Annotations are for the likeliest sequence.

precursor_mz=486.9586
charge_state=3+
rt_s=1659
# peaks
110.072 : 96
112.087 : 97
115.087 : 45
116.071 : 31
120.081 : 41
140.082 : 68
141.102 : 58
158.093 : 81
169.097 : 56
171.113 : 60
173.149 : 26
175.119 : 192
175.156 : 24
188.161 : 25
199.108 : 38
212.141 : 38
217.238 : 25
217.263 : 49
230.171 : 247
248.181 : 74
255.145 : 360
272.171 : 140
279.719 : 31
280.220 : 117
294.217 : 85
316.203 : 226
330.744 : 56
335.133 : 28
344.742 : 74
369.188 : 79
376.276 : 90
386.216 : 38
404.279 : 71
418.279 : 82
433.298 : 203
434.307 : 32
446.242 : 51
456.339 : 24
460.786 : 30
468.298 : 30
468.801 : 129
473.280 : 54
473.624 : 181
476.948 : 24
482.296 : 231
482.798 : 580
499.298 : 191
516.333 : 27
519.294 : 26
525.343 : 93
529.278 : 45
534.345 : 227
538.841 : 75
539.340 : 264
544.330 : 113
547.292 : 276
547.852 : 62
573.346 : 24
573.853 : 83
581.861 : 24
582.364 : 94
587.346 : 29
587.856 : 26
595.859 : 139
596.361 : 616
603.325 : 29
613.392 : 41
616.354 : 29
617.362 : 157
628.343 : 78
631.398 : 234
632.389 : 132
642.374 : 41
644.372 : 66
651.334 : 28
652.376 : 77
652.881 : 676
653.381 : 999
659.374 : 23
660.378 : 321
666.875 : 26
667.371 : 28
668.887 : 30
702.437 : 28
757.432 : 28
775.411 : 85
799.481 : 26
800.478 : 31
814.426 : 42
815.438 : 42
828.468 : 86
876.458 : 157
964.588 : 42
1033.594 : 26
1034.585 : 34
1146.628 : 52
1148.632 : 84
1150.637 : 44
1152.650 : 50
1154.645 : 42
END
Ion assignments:
y1	376.276
y2	433.298
y3	534.345
y4	631.398
y4^2+	316.203
y5	702.437
y6	799.481
b2	446.242
b3	547.292
b4	660.378
b5	757.432
b6	828.468
y3-H2O	516.333
y4-H2O	613.392
b3-H2O	529.278
a3	519.294
tag ion	230.171
Peptide call: (+229.16)-SETIPAPTGK(+229.16)
Match confidence: confident
Modified residues: a TMT 6/10/11-plex tag on the N-terminus and a TMT 6/10/11-plex tag on K10; Calculated mass: 1457.8495 Da; Explained intensity: 20%; Bonds covered: 8 of 9; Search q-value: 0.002; Source protein: Somatotropin (Gh1, P01244); Position in protein: 80-89; Species: Rattus norvegicus; Residues whose order the peaks leave open: S1-E2

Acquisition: The sample derives from Rattus norvegicus. Sample details: material: adenohypophysis; multiplexed conditions: negative control and GnRH (gonadorelin) treated. Digestion of the proteins employed trypsin. Note that the data were acquired on Q Exactive HF with HCD fragmentation.